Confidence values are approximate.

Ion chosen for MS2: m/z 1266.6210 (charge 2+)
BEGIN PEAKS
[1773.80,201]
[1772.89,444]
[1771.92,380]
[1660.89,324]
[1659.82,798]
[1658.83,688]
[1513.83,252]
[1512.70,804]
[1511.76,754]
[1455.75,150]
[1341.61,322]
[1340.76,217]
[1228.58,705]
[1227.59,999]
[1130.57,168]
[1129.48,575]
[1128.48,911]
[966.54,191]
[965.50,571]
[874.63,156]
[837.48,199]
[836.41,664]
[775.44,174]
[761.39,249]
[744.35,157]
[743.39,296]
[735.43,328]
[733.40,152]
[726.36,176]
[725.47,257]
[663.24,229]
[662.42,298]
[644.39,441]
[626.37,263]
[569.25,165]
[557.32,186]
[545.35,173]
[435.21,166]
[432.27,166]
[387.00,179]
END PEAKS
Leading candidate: VSSTETGVIFGNIVYETSNVMER
Conf.: 99%
Modifications: none
Monoisotopic mass: 2531.2214 Da
Explained intensity: 77%
Bond coverage: 11 of 22
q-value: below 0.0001
Precursor neutral mass: 2531.227 Da
Stretches of unproven order: V1-G7, G11-N12, S18-V20, M21-R23
Peaks accounted for: 1227.59 (y10) | 1128.48 (y9) | 1512.70 (y13 M+1) | 1659.82 (y14 M+1) | 1511.76 (y13) | 1228.58 (y10 M+1) | 1658.83 (y14) | 836.41 (y7) | 1129.48 (y9 M+1) | 965.50 (y8) | 1772.89 (y15 M+1) | 644.39 (b7-18) | 1771.92 (y15) | 735.43 (y6) | 662.42 (b7) | 743.39 (b8-18) | 761.39 (b8) | 1340.76 (y11) | 837.48 (y7 M+1) | 966.54 (y8 M+1) | 435.21 (y3) | 744.35 (b8-18 M+1) | 874.63 (b9) | 733.40 (a8)

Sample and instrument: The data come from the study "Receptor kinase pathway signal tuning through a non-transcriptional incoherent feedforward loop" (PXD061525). Taxonomy: Arabidopsis thaliana. The study asks how CLE45 peptide signalling through the receptor kinase BAM3 regulates its downstream effector MAKR5 in Arabidopsis vascular development. MAKR5-GFP was immunoprecipitated from wild-type or bam3-2 backgrounds after mock or CLE45 treatment in three experiments (roots, seedlings, VISUAL-assay cotyledons). Interactors and MAKR5 phosphorylation were analysed by LC-MS/MS. Sample conditions: treatment: CLE45 peptide; material: roots; dose: 20 nM; time: 3 h treatment; extract: anti-GFP immunoprecipitate, gel lane 15-250 kDa. Enzyme: trypsin. For these measurements the instrument was Orbitrap Fusion. Low-resolution MS/MS; allow 0.5 m/z on fragment masses.